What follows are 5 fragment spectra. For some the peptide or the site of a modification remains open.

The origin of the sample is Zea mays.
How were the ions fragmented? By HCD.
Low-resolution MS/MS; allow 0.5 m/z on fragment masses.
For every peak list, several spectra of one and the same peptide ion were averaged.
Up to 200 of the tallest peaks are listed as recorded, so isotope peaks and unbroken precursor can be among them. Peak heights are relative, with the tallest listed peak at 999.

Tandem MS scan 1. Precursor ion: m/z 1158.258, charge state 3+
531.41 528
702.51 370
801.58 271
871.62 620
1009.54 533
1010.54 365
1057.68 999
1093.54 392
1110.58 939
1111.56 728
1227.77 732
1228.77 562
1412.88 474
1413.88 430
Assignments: 531.41 y5, 871.62 y9, 1057.68 y11 +AN[+0.9840], 1227.77 y13 +GI, 1412.88 y15 +GQ, 1009.54 b9, 1110.58 b10 +T, 1093.54 b10-NH3, 1010.54 b9 isotope, 1111.56 b10 isotope, 1228.77 y13 isotope, 1413.88 y15 isotope
Candidate: TPGHPENFETPGVEVTTGPLGQGIAN[+0.9840]AVGLALAEK
Probability: 60%

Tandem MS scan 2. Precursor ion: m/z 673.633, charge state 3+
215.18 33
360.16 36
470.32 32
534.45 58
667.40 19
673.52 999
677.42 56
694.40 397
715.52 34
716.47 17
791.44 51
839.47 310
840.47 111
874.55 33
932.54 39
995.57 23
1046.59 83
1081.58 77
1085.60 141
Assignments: 839.47 y7, 1081.58 y9 +EI, 694.40 b5, 791.44 b6 +P, 534.45 b8++ +M[+15.9949]E, 677.42 b5-NH3, 840.47 y7 isotope
Candidate: RFM[+15.9949]QDPM[+15.9949]EIYVDDEAK
Probability: 90%
Modifications: oxidation on M3 and oxidation on M7
Residues the ladder does not order: R1-D5, Y10-K16

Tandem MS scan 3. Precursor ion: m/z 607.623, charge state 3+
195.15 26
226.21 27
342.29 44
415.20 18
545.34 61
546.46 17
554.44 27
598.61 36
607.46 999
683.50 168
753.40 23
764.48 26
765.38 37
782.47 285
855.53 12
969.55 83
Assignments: 683.50 b7, 342.29 b7++, 226.21 b2-H2O, 554.44 a6, 782.47 y7 or b8
Candidate: SRPGALTVADAC[+57.0215]SSADSR
Probability: 60%

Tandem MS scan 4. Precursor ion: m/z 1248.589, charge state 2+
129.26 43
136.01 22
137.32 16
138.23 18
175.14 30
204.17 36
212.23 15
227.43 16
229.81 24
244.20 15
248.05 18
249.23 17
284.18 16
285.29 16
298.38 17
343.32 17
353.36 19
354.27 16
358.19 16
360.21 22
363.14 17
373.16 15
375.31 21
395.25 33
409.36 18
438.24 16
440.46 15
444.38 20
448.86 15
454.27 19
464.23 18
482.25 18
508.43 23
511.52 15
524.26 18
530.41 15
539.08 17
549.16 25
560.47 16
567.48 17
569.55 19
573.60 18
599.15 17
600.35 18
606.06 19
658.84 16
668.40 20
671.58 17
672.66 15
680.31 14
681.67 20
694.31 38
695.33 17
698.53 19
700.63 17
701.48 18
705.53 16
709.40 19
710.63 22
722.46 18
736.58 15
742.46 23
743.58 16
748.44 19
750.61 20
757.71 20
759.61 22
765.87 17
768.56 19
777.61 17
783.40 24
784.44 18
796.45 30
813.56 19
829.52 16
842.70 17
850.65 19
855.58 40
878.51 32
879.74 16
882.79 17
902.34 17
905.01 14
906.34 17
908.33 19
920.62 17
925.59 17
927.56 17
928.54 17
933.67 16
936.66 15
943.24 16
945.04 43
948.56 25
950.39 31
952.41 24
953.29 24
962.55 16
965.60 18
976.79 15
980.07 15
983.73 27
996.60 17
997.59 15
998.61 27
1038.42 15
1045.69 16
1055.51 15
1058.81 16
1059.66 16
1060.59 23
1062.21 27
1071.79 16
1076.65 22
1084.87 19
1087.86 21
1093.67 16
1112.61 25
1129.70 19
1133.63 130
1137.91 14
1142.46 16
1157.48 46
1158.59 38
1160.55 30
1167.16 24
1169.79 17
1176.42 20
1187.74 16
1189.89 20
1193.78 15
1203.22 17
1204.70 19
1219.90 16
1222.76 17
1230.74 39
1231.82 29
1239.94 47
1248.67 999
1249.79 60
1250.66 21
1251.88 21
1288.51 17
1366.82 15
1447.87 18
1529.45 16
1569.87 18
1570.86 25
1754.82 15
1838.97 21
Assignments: 395.25 y3 +FTK, 508.43 y4 +I, 671.58 y5 +Y, 742.46 y6 +A, 813.56 y7 +A, 983.73 y9 +GL, 1569.87 y15, 1133.63 y21++, 360.21 b3 +TEE, 560.47 b5 +EA, 796.45 b7 +VH, 927.56 b8 +M, 998.61 b9 +A, 1112.61 b10 +N, 1570.86 b15, 1754.82 b17 +LA, 129.26 y1-H2O, 1366.82 y13-H2O, 1239.94 parent-H2O++
Candidate: TEEEAVHMANDTNAGLAAYIFTK
Probability: 99%
Modifications: none
Residues the ladder does not order: T1-E2, E4-A5, V6-H7, D11-A14, F21-K23

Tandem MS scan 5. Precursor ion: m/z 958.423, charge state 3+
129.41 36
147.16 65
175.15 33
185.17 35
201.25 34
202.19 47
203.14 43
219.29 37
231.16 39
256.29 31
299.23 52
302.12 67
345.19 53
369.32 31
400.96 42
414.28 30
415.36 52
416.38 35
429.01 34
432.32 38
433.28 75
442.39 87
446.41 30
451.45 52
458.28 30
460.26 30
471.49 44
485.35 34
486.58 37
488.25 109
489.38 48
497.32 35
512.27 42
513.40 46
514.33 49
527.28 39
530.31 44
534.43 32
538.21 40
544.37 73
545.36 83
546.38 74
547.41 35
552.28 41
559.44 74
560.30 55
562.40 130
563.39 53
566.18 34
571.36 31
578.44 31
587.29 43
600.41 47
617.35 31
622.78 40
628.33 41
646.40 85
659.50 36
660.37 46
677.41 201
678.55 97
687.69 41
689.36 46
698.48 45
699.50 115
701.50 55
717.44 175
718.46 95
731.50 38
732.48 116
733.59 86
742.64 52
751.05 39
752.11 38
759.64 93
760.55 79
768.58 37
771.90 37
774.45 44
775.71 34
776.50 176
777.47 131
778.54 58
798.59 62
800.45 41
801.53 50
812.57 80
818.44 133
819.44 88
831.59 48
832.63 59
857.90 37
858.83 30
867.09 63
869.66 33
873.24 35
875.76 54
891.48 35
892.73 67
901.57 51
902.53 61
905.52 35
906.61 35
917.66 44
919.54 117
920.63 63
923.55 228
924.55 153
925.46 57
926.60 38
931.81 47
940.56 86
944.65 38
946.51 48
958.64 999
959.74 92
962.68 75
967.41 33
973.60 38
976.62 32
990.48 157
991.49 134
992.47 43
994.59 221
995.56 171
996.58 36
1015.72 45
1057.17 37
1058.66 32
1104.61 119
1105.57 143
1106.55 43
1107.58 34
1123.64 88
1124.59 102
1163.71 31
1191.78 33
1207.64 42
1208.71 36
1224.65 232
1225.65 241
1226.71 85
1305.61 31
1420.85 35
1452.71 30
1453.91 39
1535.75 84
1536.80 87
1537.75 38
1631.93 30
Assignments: 147.16 y1 +K, 433.28 y4 +NTA, 562.40 y5 +E, 677.41 y6 +D, 776.50 y7 +V, 923.55 y8 +F, 994.59 y9 +A, 1123.64 y10 +E, 1224.65 y11 +T, 1452.71 y13 +DI, 488.25 b4, 559.44 b5 +A, 646.40 b6 +S, 717.44 b7 +A, 818.44 b8 +T, 919.54 b9 +T, 990.48 b10 +A, 1104.61 b11 +N, 1536.80 b15, 940.56 b18++ +ITE, 201.25 y2-NH3, 415.36 y4-H2O, 660.37 y6-NH3, 905.52 y8-H2O, 1207.64 y11-NH3, 628.33 b6-H2O, 800.45 b8-H2O, 891.48 a9, 1105.57 y10-H2O or y21-H2O++, 489.38 b4 isotope, 563.39 y5 isotope, 678.55 y6 isotope, 718.46 b7 isotope, 819.44 b8 isotope, 920.63 b9 isotope, 924.55 y8 isotope, 995.56 y9 isotope, 1208.71 y11-NH3 isotope, 1537.75 b15 isotope
Candidate: RTDDASATTANSN[+0.9840]DDITEAFVDENTAK
Probability: 65%
Competing matches: RTDDASATTAN[+0.9840]SNDDITEAFVDENTAK (30%)